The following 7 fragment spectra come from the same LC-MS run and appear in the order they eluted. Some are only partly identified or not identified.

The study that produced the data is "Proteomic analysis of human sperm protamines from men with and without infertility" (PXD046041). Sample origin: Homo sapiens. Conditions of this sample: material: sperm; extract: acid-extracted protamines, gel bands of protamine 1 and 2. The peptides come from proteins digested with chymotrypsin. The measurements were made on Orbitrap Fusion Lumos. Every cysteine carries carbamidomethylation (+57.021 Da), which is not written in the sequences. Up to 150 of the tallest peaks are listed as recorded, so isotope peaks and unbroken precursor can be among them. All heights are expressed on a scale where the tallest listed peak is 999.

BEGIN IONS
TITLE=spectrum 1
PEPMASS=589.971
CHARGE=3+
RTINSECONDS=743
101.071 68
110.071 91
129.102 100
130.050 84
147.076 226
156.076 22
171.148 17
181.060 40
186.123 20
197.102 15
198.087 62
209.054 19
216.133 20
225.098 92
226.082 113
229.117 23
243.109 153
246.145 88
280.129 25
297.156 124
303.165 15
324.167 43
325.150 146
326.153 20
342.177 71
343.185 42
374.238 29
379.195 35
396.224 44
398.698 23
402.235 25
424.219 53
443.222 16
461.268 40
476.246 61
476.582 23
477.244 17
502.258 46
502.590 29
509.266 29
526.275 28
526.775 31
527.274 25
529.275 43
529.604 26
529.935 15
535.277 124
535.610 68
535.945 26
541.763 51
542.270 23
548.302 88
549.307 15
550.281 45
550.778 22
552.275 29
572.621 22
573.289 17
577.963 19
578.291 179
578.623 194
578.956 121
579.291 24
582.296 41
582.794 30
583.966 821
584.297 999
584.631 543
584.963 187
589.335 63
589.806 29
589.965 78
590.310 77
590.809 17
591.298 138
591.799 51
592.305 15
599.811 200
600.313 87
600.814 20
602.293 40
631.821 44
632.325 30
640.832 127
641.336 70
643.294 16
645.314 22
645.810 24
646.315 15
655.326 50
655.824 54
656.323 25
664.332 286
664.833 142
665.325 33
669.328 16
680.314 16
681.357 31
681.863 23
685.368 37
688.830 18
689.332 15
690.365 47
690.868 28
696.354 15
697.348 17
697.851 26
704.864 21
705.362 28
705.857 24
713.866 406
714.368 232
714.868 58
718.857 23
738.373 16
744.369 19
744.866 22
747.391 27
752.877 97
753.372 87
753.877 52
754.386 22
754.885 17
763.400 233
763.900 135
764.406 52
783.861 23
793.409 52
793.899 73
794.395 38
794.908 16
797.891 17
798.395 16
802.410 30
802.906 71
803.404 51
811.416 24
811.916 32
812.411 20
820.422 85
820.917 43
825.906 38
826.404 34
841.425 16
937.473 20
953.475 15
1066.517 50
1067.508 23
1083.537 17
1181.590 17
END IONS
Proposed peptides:
- QNVVEVREEHSSKVQ, confident
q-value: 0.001
Peaks accounted for:
101.071  a1
110.071  Imm-H
130.050  y1-NH3
147.076  y1
216.133  internal SK
225.098  b2-H2O
226.082  b2-NH3
229.117  y2-NH3
243.109  b2
246.145  y2
303.165  internal SSK
324.167  b3-H2O
325.150  b3-NH3
326.153  b3-NH3 isotope
342.177  b3
343.185  y6^2+
374.238  y3
398.698  y7-H2O^2+
402.235  internal SSKV
424.219  b4-NH3
461.268  y4
476.246  y12^3+
476.582  y12^3+ isotope
509.266  y13^3+
541.763  y9-NH3^2+
542.270  y9-NH3^2+ isotope
548.302  y5
549.307  y5 isotope
550.281  y9^2+
550.778  y9^2+ isotope
552.275  b5-H2O
583.966  precursor-H2O^3+
584.297  precursor-NH3^3+
584.631  precursor-NH3^3+ isotope
584.963  precursor-NH3^3+ 2nd isotope
589.965  precursor^3+
599.811  y10^2+
600.313  y10^2+ isotope
600.814  y10^2+ 2nd isotope
602.293  b10-NH3^2+
645.314  b11-H2O^2+
645.810  b11-NH3^2+
646.315  b11-NH3^2+ isotope
655.326  y11-H2O^2+
655.824  y11-NH3^2+
656.323  y11-NH3^2+ isotope
664.332  y11^2+
664.833  y11^2+ isotope
685.368  y6
688.830  b12-H2O^2+
689.332  b12-H2O^2+ isotope
704.864  y12-H2O^2+
705.362  y12-H2O^2+ isotope
713.866  y12^2+
714.368  y12^2+ isotope
714.868  y12^2+ 2nd isotope
752.877  b13-H2O^2+
753.372  b13-H2O^2+ isotope
753.877  b13-H2O^2+ 2nd isotope
754.386  b13-H2O^2+ 3rd isotope
763.400  y13^2+
763.900  y13^2+ isotope
764.406  y13^2+ 2nd isotope
802.410  b14-H2O^2+
802.906  b14-NH3^2+
803.404  b14-NH3^2+ isotope
811.416  b14^2+
811.916  y14-NH3^2+
812.411  y14-NH3^2+ isotope
820.422  y14^2+
820.917  y14^2+ isotope
937.473  b8-NH3
1066.517  b9-NH3
1083.537  b9
1181.590  y10-NH3

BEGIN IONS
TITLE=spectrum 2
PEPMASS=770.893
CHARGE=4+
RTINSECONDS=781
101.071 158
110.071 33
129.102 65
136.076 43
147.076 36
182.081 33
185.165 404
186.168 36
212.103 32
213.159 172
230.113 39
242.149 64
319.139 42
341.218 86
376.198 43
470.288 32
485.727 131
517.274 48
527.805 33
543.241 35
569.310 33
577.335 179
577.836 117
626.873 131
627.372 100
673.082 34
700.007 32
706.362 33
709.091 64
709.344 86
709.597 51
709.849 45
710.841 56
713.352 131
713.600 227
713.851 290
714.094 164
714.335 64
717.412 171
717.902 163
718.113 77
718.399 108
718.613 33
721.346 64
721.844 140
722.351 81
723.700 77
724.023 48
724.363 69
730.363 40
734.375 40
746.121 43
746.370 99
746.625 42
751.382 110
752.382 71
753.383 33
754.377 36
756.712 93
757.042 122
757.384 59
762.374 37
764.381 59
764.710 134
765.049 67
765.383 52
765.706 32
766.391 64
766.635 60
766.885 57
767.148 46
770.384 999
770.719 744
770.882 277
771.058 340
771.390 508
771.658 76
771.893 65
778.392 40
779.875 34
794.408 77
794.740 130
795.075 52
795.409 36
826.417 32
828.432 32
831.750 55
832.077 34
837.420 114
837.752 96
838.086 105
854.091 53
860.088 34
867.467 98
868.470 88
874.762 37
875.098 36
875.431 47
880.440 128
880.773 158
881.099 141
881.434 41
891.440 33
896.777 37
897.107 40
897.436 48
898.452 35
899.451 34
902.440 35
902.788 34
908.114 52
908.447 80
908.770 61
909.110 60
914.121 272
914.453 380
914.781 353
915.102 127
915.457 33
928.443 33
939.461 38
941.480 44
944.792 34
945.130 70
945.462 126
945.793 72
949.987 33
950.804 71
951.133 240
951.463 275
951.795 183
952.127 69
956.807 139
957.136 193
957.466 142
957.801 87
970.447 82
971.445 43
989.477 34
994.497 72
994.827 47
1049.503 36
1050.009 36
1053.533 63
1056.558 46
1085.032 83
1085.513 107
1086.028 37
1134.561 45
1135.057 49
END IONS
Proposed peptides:
- VLQTEELVANKQQRETKN(deam)SHQNKGHY, leaning
- VLQTEELVANKQQ(deam)RETKNSHQNKGHY, doubtful
- VLQTEELVANKQ(deam)QRETKNSHQNKGHY, doubtful
Peaks accounted for for the first candidate:
101.071  Imm-Q
110.071  Imm-H
136.076  Imm-Y
182.081  y1
185.165  a2
186.168  a2 isotope
213.159  b2
319.139  y2
341.218  b3
485.727  y8^2+
543.241  y9^2+
700.007  y17^3+
746.121  y25^4+
746.370  y25^4+ isotope
746.625  y25^4+ 2nd isotope
756.712  y19^3+
757.042  y19^3+ isotope
766.391  precursor-H2O^4+
766.635  precursor-NH3^4+
766.885  precursor-NH3^4+ isotope
794.408  y20^3+
794.740  y20^3+ isotope
795.075  y20^3+ 2nd isotope
795.409  y20^3+ 3rd isotope
837.420  y21^3+
837.752  y21^3+ isotope
838.086  y21^3+ 2nd isotope
880.440  y22^3+
880.773  y22^3+ isotope
914.121  y23^3+
914.453  y23^3+ isotope
914.781  y23^3+ 2nd isotope
928.443  y15^2+
956.807  y24^3+
957.136  y24^3+ isotope
957.466  y24^3+ 2nd isotope
957.801  y24^3+ 3rd isotope
970.447  y8
971.445  y8 isotope
994.497  y25^3+
994.827  y25^3+ isotope
1049.503  y17^2+
1050.009  y17^2+ isotope
1085.032  y18^2+
1134.561  y19^2+
1135.057  y19^2+ isotope

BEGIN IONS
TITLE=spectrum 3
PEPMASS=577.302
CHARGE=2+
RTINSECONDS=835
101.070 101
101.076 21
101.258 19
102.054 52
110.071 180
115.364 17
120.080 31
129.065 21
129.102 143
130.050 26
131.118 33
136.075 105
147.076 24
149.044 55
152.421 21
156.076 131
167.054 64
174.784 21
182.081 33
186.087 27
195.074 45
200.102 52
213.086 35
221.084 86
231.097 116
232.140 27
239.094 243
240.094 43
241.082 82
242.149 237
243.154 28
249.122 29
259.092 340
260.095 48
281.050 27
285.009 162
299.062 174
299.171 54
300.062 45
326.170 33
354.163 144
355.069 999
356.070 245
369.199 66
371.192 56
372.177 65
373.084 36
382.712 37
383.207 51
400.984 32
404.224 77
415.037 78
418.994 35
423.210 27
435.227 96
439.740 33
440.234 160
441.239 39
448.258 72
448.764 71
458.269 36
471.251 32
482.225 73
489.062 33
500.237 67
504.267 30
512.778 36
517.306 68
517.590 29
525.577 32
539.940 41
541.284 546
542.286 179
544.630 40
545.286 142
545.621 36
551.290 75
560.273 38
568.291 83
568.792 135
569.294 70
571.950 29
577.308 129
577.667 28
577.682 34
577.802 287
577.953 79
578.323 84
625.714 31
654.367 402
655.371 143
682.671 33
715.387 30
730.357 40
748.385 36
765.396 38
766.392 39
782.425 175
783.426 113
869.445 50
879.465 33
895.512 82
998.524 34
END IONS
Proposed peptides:
- EELQITAGRH, confident
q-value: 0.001
Peaks accounted for:
101.070  Imm-Q
102.054  a1
110.071  Imm-H
129.065  internal AG
156.076  y1
231.097  a2
241.082  b2-H2O
242.149  internal LQ
243.154  internal LQ isotope
259.092  b2
260.095  b2 isotope
354.163  b3-H2O
369.199  y3
371.192  internal ELQ
372.177  b3
382.712  y7-H2O^2+
383.207  y7-NH3^2+
423.210  y4-NH3
439.740  y8-NH3^2+
440.234  y4
441.239  y4 isotope
448.258  y8^2+
482.225  b4-H2O
500.237  b4
504.267  y9-NH3^2+
512.778  y9^2+
541.284  y5
542.286  y5 isotope
568.291  precursor-H2O^2+
568.792  precursor-NH3^2+
569.294  precursor-NH3^2+ isotope
654.367  y6
655.371  y6 isotope
765.396  y7-NH3
782.425  y7
783.426  y7 isotope
895.512  y8
998.524  b9

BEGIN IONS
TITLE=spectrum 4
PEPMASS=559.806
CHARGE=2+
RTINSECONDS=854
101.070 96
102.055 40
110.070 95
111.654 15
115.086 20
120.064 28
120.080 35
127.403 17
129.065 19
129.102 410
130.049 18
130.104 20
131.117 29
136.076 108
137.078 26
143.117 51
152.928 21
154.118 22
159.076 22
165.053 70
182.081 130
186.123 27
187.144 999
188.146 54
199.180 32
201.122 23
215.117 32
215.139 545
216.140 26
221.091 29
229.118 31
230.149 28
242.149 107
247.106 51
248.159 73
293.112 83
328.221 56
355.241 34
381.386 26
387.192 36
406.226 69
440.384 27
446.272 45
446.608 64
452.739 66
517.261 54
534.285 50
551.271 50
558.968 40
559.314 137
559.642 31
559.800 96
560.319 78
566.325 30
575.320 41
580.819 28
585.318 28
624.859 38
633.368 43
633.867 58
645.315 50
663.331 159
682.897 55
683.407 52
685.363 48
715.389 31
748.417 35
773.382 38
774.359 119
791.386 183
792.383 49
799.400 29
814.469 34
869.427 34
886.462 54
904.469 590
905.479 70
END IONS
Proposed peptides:
- TLLQEQGTKT, confident
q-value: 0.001
Peaks accounted for:
101.070  Imm-Q
102.055  y1-H2O
120.064  y1
159.076  internal GT
187.144  a2
188.146  a2 isotope
215.139  b2
216.140  b2 isotope
230.149  y2-H2O
242.149  internal LQ
248.159  y2
328.221  b3
387.192  y7-H2O^2+
406.226  y4
452.739  y8^2+
517.261  y5-NH3
534.285  y5
559.800  precursor^2+
585.318  b5
645.315  y6-H2O
663.331  y6
773.382  y7-H2O
774.359  y7-NH3
791.386  y7
792.383  y7 isotope
886.462  y8-H2O
904.469  y8
905.479  y8 isotope

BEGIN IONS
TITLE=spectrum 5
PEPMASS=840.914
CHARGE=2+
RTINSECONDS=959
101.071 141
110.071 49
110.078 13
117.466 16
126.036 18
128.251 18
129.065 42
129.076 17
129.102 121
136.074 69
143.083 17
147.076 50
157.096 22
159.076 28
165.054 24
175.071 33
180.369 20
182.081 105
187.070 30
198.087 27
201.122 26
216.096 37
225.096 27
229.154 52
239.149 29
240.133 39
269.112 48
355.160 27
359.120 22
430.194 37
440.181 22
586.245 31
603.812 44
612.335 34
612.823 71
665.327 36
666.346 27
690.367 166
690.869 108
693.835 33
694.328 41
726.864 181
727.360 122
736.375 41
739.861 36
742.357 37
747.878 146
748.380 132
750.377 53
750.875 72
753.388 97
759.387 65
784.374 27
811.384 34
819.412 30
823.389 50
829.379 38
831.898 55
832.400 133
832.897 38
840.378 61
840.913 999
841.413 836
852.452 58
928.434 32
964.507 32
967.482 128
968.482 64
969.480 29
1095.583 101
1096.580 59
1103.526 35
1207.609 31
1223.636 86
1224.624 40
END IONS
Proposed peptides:
- GEN(deam)GVQKDVSQRSIY, confident
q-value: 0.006
Peaks accounted for:
101.071  Imm-Q
129.102  internal GV-CO
136.074  Imm-Y
157.096  internal GV
159.076  a2
182.081  y1
187.070  b2
198.087  internal SQ-H2O
201.122  internal SI
216.096  internal SQ
359.120  b4
430.194  internal DVSQ
440.181  b5-H2O
586.245  b6
603.812  y10-NH3^2+
666.346  y5
690.367  y12^2+
690.869  y12^2+ isotope
693.835  b13^2+
747.878  y13^2+
748.380  y13^2+ isotope
750.377  b14^2+
750.875  b14^2+ isotope
753.388  y6
829.379  b8
831.898  precursor-H2O^2+
832.400  precursor-NH3^2+
832.897  precursor-NH3^2+ isotope
840.913  precursor^2+
841.413  precursor^2+ isotope
852.452  y7
928.434  b9
967.482  y8
968.482  y8 isotope
969.480  y8 2nd isotope
1095.583  y9
1096.580  y9 isotope
1223.636  y10

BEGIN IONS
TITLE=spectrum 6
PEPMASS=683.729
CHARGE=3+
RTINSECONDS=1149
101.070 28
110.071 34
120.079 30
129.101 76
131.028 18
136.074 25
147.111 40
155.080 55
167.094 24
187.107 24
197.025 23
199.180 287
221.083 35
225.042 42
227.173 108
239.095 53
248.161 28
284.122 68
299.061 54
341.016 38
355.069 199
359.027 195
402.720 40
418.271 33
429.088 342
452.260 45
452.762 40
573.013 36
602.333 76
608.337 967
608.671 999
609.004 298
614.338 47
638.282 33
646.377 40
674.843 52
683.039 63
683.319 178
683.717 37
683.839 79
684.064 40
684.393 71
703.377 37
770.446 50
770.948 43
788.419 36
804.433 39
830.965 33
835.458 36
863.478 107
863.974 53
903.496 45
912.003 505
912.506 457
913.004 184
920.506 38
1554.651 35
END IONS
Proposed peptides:
- LLPGELAKHAVSEGTKAVTK, fairly confident
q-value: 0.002
Peaks accounted for:
110.071  Imm-H
129.101  y1-H2O
147.111  y1
199.180  a2
227.173  b2
248.161  y2
284.122  internal PGE
418.271  y4
608.337  y18^3+
608.671  y18^3+ isotope
609.004  y18^3+ 2nd isotope
614.338  y12^2+
770.446  y15^2+
770.948  y15^2+ isotope
863.478  y17^2+
863.974  y17^2+ isotope
903.496  y18-NH3^2+
912.003  y18^2+
912.506  y18^2+ isotope
913.004  y18^2+ 2nd isotope
920.506  y9

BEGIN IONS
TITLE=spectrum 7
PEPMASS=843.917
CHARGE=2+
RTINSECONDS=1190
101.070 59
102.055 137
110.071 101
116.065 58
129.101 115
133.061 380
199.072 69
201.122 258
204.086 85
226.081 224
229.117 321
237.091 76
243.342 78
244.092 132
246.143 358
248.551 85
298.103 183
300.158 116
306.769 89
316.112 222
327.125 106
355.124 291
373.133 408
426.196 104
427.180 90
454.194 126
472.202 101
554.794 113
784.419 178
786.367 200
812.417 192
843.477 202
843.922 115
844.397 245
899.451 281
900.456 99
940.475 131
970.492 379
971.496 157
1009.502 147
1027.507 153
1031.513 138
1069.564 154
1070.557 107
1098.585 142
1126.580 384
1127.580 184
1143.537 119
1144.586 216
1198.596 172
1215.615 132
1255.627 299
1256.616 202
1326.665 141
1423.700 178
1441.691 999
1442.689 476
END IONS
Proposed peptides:
- ENEVALRQSVEADIN, confident
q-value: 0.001
Peaks accounted for:
101.070  Imm-Q
102.055  a1
133.061  y1
226.081  b2-H2O
229.117  y2-NH3
244.092  b2
246.143  y2
298.103  internal EAD-H2O
316.112  internal EAD
355.124  b3-H2O
373.133  b3
454.194  b4-H2O
472.202  b4
554.794  b10-H2O^2+
812.417  b7
940.475  b8
1009.502  b9-H2O
1027.507  b9
1031.513  y9
1098.585  a10
1126.580  b10
1127.580  b10 isotope
1144.586  y10
1198.596  y11-NH3
1215.615  y11
1255.627  b11
1326.665  b12
1423.700  b13-H2O
1441.691  b13
1442.689  b13 isotope